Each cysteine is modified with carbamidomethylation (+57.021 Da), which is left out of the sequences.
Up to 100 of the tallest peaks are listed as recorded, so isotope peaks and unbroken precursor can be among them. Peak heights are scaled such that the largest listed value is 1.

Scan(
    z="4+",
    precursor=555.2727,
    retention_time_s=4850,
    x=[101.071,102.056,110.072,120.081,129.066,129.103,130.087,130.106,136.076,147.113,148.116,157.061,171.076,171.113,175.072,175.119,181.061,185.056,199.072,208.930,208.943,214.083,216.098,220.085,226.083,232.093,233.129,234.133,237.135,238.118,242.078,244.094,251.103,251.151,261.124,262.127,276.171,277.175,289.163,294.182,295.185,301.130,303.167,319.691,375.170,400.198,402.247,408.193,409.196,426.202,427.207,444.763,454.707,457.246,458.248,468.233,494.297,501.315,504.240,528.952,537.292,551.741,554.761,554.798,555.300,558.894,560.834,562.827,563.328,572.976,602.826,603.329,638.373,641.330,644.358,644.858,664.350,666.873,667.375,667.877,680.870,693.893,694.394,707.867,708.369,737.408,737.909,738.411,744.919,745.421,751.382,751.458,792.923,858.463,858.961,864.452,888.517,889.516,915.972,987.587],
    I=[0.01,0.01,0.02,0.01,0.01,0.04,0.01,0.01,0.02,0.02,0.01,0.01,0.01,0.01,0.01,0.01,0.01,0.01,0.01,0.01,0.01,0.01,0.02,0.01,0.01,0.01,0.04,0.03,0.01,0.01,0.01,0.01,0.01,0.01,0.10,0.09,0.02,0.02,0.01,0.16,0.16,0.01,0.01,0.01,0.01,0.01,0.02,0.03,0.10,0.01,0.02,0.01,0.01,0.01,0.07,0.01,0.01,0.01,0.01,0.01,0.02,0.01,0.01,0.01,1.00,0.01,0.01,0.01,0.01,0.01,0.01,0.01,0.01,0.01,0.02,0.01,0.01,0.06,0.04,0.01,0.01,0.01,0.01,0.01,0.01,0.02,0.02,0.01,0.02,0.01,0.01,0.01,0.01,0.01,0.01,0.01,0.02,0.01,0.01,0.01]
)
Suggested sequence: NEGSDGGQSVYHVHLHVLGGR [probable, 90%]
Intensity explained: 13%
Bond coverage: 15 of 20
Protein match: Adenosine 5'-monophosphoramidase HINT1 (HINT1, P49773)
Organism: Homo sapiens
Order not fixed by the main ion series: N1-E2, G3-S4, G6-Q8
Assigned peaks: 175.119 y1, 289.163 y3, 402.247 y4, 501.315 y5, 638.373 y6, 319.691 y6++, 751.458 y7, 888.517 y8, 444.763 y8++, 987.587 y9, 494.297 y9++, 562.827 y10++, 644.358 y11++, 693.893 y12++, 737.408 y13++, 858.463 y16++, 915.972 y17++, 244.094 b2, 792.923 y14-NH3++, 226.083 b2-H2O, 216.098 a2, 101.071 immonium Q, 102.056 immonium E, 110.072 immonium H, 136.076 immonium Y, 563.328 y10++ M+1, 644.858 y11++ M+1, 694.394 y12++ M+1, 737.909 y13++ M+1, 738.411 y13++ M+2, 858.961 y16++ M+1, 889.516 y8 M+1

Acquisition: The sample analysed here came from Homo sapiens. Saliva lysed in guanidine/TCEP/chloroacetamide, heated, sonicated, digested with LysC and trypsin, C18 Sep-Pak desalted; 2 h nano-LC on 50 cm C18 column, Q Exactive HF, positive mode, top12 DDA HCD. Conditions of this sample: material: stimulated saliva; extract: LysC and trypsin digest; method: nano-LC C18 reversed phase, Q Exactive HF, top12 DDA HCD. The method of fragmentation was HCD.